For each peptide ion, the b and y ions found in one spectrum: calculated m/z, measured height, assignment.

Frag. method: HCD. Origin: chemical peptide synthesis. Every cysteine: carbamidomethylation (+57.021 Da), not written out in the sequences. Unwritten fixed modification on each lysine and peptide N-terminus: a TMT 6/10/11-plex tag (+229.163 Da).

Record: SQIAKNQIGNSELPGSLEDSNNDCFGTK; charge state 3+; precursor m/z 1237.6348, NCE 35
317.202 (12) <b1>
376.276 (38) <y1>
445.261 (12) <b2>
477.323 (8) <y2>
534.345 (31) <y3>
550.845 (12) <b6²⁺>
558.345 (12) <b3>
614.874 (46) <b7²⁺>
629.382 (11) <b4>
671.416 (22) <b8²⁺>
681.413 (15) <y4>
699.927 (17) <b9²⁺>
756.949 (23) <b10²⁺>
800.465 (19) <b11²⁺>
841.444 (30) <y5>
864.986 (100) <b12²⁺>
921.528 (54) <b13²⁺>
935.428 (14) <y15²⁺>
956.471 (17) <y6>
998.565 (6) <b15²⁺>
1070.514 (13) <y7>
1100.683 (6) <b6>
1184.557 (32) <y8>
1271.589 (25) <y9>
1386.616 (14) <y10>
1515.658 (8) <y11>
1842.049 (8) <b13>
1869.849 (10) <y15>

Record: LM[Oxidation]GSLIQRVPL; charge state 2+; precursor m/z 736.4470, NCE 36
229.155 (100) <y2>
328.223 (6) <y3>
343.254 (85) <b1>
484.324 (11) <y4>
490.290 (9) <b2>
572.839 (95) <b8²⁺>
612.383 (17) <y5>
622.373 (30) <b9²⁺>
634.343 (6) <b4>
670.900 (11) <b10²⁺>
725.467 (11) <y6>
747.427 (33) <b5>
838.551 (17) <y7>
860.511 (29) <b6>
925.583 (12) <y8>
982.604 (39) <y9>
988.570 (8) <b7>
1129.640 (11) <y10>
1243.739 (5) <b9>

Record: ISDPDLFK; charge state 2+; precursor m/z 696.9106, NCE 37
343.254 (25) <b1>
376.276 (28) <y1>
430.286 (11) <b2>
523.344 (18) <y2>
545.313 (100) <b3>
636.428 (35) <y3>
642.366 (1) <b4>
751.455 (4) <y4>
757.393 (25) <b5>
848.508 (78) <y5>
870.477 (7) <b6>
963.535 (4) <y6>
1017.545 (4) <b7>
1050.567 (13) <y7>

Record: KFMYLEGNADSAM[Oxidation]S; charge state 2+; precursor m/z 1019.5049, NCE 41
253.085 (43) <y2>
324.122 (4) <y3>
411.154 (1) <y4>
587.428 (100) <b1>
664.378 (34) <b7²⁺>
721.399 (35) <b8²⁺>
734.497 (47) <b2>
756.918 (9) <b9²⁺>
814.431 (15) <b10²⁺>
857.947 (2) <b11²⁺>
865.537 (49) <b3>
1028.600 (32) <b4>
1141.684 (11) <b5>
1270.727 (9) <b6>
1327.748 (4) <b7>
1441.791 (3) <b8>

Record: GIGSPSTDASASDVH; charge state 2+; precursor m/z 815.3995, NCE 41
156.077 (100) <y1>
255.145 (15) <y2>
287.192 (13) <b1>
400.276 (12) <b2>
401.172 (10) <y8²⁺>
457.204 (5) <y4>
457.297 (15) <b3>
544.329 (41) <b4>
728.414 (10) <b6>
829.462 (4) <b7>
944.489 (27) <b8>
1015.526 (6) <b9>
1102.558 (6) <b10>
1375.654 (7) <b13>

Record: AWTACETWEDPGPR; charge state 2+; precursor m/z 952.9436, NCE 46
175.119 (8) <y1>
272.172 (5) <y2>
301.207 (28) <b1>
329.193 (5) <y3>
426.246 (100) <y4>
487.287 (13) <b2>
588.334 (10) <b3>
659.371 (5) <b4>
819.402 (3) <b5>
948.445 (3) <b6>

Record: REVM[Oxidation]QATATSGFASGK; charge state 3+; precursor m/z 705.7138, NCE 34
258.161 (2) <b2²⁺>
260.668 (2) <y3²⁺>
296.187 (1) <y4²⁺>
307.695 (1) <b3²⁺>
369.721 (1) <y5²⁺>
376.276 (12) <y1>
381.212 (4) <b4²⁺>
386.271 (2) <b1>
433.297 (48) <y2>
445.242 (9) <b5²⁺>
480.760 (17) <b6²⁺>
515.314 (2) <b2>
520.329 (100) <y3>
531.284 (27) <b7²⁺>
566.803 (27) <b8²⁺>
591.366 (88) <y4>
614.382 (2) <b3>
617.327 (24) <b9²⁺>
660.843 (14) <b10²⁺>
689.353 (33) <b11²⁺>
738.435 (21) <y5>
761.418 (1) <b4>
762.888 (19) <b12²⁺>
795.456 (36) <y6>
798.406 (13) <b13²⁺>
841.922 (3) <b14²⁺>
870.433 (1) <b15²⁺>
882.488 (26) <y7>
889.476 (2) <b5>
960.513 (2) <b6>
983.536 (15) <y8>
1054.573 (7) <y9>
1061.561 (2) <b7>
1132.598 (3) <b8>
1155.621 (4) <y10>
1233.646 (2) <b9>
1377.699 (1) <b11>

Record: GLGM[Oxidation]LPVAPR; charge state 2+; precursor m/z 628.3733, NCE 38
175.119 (65) <y1>
272.172 (77) <y2>
287.192 (69) <b1>
343.209 (25) <y3>
400.276 (60) <b2>
442.277 (6) <y4>
457.297 (44) <b3>
539.330 (100) <y5>
604.333 (62) <b4>
652.414 (54) <y6>
717.417 (98) <b5>
814.469 (4) <b6>
856.471 (10) <y8>
913.538 (25) <b7>
969.555 (6) <y9>
984.575 (27) <b8>

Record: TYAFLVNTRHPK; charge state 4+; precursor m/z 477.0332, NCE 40
237.168 (10) <y2²⁺>
305.697 (4) <y3²⁺>
331.218 (27) <b1>
376.276 (28) <y1>
383.748 (2) <y4²⁺>
434.272 (10) <y5²⁺>
473.328 (52) <y2>
491.293 (44) <y6²⁺>
494.281 (55) <b2>
540.827 (53) <y7²⁺>
565.318 (100) <b3>
597.369 (22) <y8²⁺>
610.387 (8) <y3>
648.369 (2) <b9²⁺>
670.904 (6) <y9²⁺>
712.387 (49) <b4>
825.471 (13) <b5>
924.539 (9) <b6>

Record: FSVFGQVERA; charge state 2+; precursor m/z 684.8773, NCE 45
246.156 (54) <y2>
375.199 (10) <y3>
377.239 (59) <b1>
453.246 (2) <y8²⁺>
464.271 (92) <b2>
474.267 (8) <y4>
563.339 (100) <b3>
602.326 (5) <y5>
659.347 (13) <y6>
710.407 (44) <b4>
767.429 (38) <b5>
806.416 (13) <y7>
895.488 (29) <b6>
905.484 (6) <y8>
992.516 (12) <y9>
994.556 (4) <b7>

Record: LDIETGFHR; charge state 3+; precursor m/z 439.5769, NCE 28
156.593 (3) <y2²⁺>
175.119 (15) <y1>
230.127 (7) <y3²⁺>
258.638 (16) <y4²⁺>
309.161 (39) <y5²⁺>
312.178 (19) <y2>
343.254 (5) <b1>
373.683 (3) <y6²⁺>
430.225 (3) <y7²⁺>
458.281 (100) <b2>
459.246 (13) <y3>
516.268 (62) <y4>
571.365 (84) <b3>
571.806 (1) <b8²⁺>
617.315 (67) <y5>
700.408 (42) <b4>
746.358 (9) <y6>
801.456 (2) <b5>
858.477 (4) <b6>
1005.545 (1) <b7>